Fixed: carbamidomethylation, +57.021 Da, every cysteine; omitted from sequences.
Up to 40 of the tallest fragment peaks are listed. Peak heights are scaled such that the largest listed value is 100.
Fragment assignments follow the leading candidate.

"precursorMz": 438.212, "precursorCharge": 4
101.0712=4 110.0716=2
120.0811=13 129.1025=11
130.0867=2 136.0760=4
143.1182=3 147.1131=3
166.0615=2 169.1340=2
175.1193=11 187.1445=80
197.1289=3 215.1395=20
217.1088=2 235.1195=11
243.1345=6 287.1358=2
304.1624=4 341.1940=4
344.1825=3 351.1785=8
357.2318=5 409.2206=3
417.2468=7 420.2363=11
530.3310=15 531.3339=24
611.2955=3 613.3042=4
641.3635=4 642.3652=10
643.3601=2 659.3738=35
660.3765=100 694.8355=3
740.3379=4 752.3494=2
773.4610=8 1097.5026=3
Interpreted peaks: none made
Proposed peptide: not identified

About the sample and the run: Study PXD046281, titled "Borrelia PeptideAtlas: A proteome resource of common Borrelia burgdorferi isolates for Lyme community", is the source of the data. The sample analysed here came from Borreliella burgdorferi. Recorded for this sample: run type: fraction series; strain: B31-5A4; extract: total proteome, high pH reversed-phase fractionation; fraction: fraction 4.